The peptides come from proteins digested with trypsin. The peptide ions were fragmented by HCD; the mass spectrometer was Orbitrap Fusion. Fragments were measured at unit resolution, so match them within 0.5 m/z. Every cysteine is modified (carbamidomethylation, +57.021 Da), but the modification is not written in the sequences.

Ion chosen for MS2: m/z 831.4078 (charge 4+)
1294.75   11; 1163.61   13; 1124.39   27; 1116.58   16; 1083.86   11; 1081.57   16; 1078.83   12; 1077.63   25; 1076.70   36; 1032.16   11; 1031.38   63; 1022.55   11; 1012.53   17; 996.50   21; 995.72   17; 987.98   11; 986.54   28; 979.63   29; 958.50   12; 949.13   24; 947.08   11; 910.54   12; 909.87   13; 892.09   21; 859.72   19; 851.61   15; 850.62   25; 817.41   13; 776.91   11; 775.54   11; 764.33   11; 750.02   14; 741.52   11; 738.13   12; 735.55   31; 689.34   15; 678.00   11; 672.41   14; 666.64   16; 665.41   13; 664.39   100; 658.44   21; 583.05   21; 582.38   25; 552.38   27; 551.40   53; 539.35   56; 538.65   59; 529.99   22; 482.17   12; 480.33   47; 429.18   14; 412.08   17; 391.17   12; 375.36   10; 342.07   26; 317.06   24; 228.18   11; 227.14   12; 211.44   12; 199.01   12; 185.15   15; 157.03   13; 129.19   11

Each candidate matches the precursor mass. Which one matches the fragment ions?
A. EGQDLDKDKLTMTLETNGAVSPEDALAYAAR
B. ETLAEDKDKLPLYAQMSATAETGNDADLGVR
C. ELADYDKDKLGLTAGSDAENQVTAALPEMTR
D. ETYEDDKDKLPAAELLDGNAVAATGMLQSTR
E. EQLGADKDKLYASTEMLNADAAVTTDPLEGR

It is A, EGQDLDKDKLTMTLETNGAVSPEDALAYAAR.

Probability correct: 0.99
Annotated peaks:
ion	m/z
y4	480.33
y5	551.40
y7	735.55
y8	850.62
y9	979.63
y10	1076.70
y11	1163.61
y11++	582.38
b6	658.44
b15++	859.72
b18++	995.72
b19++	1031.38
b21++	1124.39
b24++	1294.75
b9-NH3	1012.53
y6 or b18+++	664.39
y8 isotope	851.61
y10 isotope	1077.63